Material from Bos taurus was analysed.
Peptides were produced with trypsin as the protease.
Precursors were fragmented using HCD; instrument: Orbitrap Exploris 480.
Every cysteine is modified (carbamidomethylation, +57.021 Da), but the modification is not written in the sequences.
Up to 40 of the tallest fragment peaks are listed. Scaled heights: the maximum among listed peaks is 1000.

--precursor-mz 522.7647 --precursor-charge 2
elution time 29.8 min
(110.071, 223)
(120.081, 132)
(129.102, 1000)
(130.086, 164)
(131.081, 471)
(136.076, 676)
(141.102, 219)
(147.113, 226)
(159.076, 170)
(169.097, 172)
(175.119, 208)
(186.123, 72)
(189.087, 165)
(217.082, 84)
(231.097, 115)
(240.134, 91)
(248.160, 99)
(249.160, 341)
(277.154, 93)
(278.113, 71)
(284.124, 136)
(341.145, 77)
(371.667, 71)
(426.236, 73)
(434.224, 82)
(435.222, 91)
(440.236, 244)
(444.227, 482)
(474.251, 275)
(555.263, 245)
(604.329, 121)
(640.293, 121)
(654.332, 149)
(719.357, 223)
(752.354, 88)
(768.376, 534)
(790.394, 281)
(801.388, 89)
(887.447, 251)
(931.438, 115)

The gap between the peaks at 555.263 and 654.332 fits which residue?
A residue mass of 99.068, that of valine (V), matches the observed gap of 99.069.

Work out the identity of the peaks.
{"y1": 175.119, "y4": 440.236, "y5": 555.263, "y6": 654.332, "y7": 768.376, "y8": 931.438, "b2": 277.154, "a2": 249.160, "imm H": 110.071, "imm Y": 136.076}

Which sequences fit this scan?
LYNVDAGHR, 0.99